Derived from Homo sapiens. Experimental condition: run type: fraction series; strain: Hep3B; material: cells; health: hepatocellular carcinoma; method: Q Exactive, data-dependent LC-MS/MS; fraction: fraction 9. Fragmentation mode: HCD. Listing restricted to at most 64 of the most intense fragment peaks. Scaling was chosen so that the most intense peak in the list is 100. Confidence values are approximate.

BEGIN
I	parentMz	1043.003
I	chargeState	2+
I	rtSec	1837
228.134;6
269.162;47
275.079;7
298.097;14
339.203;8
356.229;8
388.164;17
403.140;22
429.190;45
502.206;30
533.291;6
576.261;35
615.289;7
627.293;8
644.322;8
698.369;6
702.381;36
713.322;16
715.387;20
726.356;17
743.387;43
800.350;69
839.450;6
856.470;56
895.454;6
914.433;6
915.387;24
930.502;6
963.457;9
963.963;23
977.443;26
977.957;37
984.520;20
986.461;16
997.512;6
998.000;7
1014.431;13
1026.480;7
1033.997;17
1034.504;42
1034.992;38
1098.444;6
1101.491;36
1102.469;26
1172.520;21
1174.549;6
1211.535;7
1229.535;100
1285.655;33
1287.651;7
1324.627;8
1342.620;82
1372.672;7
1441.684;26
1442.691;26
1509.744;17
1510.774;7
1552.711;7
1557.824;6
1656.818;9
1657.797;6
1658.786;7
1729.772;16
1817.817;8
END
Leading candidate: KLNC(cam)QVIGASVDSHFC(cam)HL (firm, 99%)
Intensity explained: 77%
Bonds covered: 14 of 17
Organism: Homo sapiens
Observed mass: 2083.991 Da
Order taken from the database: K1-N3, C4-Q5
Interpreted peaks: 1229.535 y11, 1342.620 y12, 800.350 y6, 856.470 b7, 269.162 y2, 429.190 y3, 743.387 b6, 1034.504 p-NH3^2+, 1101.491 y9, 576.261 y4, 1285.655 b12, 502.206 NC(cam)QV internal, 977.443 b17^2+, 1442.691 y13 iso1, 1441.684 y13, 915.387 y7, 403.140 NC(cam)Q internal, 1172.520 y10, 984.520 b9, 715.387 a6, 726.356 b6-NH3, 1509.744 b14, 1033.997 p-H2O^2+, 388.164 LNC(cam) internal, 713.322 y5, 1729.772 y15, 298.097 C(cam)H internal, 1014.431 y8, 1656.818 b15, 356.229 b3, 1324.627 y12-H2O, 627.293 b5-NH3, 339.203 b3-NH3, 644.322 b5, 275.079 NC(cam) internal, 1552.711 y14-NH3, 1372.672 b13, 1211.535 y11-H2O, 228.134 LN internal, 839.450 b7-NH3